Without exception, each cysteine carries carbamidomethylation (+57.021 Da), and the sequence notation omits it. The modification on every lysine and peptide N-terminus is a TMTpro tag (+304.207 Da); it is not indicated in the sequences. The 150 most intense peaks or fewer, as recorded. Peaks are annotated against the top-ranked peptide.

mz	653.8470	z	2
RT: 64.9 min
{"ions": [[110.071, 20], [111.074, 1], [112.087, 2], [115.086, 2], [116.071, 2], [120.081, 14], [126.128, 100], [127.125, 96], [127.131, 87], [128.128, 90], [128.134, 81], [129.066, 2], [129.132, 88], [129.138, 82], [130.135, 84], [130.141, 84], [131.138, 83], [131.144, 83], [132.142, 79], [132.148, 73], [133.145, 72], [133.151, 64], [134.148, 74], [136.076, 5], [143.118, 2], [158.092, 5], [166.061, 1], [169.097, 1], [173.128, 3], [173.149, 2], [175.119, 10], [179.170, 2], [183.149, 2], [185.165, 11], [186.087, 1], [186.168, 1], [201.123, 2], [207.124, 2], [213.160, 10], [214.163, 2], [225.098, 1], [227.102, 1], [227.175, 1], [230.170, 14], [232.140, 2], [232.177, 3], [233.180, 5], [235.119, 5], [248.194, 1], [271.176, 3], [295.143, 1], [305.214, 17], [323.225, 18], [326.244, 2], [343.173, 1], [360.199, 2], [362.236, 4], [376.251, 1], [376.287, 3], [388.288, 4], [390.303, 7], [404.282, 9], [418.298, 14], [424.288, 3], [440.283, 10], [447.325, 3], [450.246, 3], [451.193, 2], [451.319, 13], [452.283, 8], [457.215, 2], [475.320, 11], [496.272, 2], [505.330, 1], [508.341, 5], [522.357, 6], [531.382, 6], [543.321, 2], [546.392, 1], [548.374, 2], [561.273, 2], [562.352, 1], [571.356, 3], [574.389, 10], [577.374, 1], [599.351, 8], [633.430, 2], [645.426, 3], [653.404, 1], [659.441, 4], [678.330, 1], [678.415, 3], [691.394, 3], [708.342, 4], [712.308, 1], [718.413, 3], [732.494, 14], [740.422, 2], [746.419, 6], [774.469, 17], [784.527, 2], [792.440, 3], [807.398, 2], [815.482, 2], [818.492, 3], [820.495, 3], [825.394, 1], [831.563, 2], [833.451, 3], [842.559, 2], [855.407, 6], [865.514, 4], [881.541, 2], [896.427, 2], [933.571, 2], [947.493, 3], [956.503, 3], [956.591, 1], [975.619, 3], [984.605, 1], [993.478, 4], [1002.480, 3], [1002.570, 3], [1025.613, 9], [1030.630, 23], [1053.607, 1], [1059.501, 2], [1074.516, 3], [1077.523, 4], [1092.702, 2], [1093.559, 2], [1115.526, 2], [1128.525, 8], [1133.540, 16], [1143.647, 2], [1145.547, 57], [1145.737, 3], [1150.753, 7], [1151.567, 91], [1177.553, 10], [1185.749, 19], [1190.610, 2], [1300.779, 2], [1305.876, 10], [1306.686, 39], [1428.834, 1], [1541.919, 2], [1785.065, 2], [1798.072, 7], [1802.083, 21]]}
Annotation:
| m/z | ion |
|---|---|
| 175.12 | y1+ +R |
| 232.14 | y2+ +G |
| 360.20 | y3+ +Q |
| 561.27 | y5+ +SN |
| 708.34 | y6+ +F |
| 855.41 | y7+ +F |
| 452.28 | b1+ +F |
| 599.35 | b2+ +F |
| 746.42 | b3+ +F |
| 833.45 | b4+ +S |
| 947.49 | b5+ +N |
| 158.09 | y1-NH3+ |
| 343.17 | y3-NH3+ |
| 457.22 | y4-NH3+ |
| 424.29 | a1+ |
| 571.36 | a2+ |
| 1306.69 | precursor+ |
| 112.09 | R-NH3 immonium |
| 120.08 | F immonium |
| 305.21 | intact tag |
| 126.13 | tag reporter |
| 127.13 | tag reporter |
| 127.13 | tag reporter |
| 128.13 | tag reporter |
| 128.13 | tag reporter |
| 129.13 | tag reporter |
| 129.14 | tag reporter |
| 130.14 | tag reporter |
| 130.14 | tag reporter |
| 131.14 | tag reporter |
| 131.14 | tag reporter |
| 132.14 | tag reporter |
| 132.15 | tag reporter |
| 133.15 | tag reporter |
| 133.15 | tag reporter |
| 134.15 | tag reporter |
Peptide call: FFFSNQGR (probable)
PTMs: only the fixed ones; Molecular formula: C55[13C]7H88N14[15N]2O15; Precursor error: +0.3 ppm; Share of listed intensity explained: 69%; Protein match: Complex I intermediate-associated protein 30, mitochondrial (Ndufaf1, A6HPG9); Position in protein: 260-267; Observed mass: 1305.679 Da; Order taken from the database: none

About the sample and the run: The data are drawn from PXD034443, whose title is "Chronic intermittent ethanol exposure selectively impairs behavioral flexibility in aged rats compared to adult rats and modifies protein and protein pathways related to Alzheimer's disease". The origin of the sample is Rattus norvegicus. Sample conditions: material: hippocampus; time: young adult (8 weeks old at start); tmt mix: ethanol gavage and water gavage rats; fraction: 21. Proteolysis: trypsin. Measured on Q Exactive HF.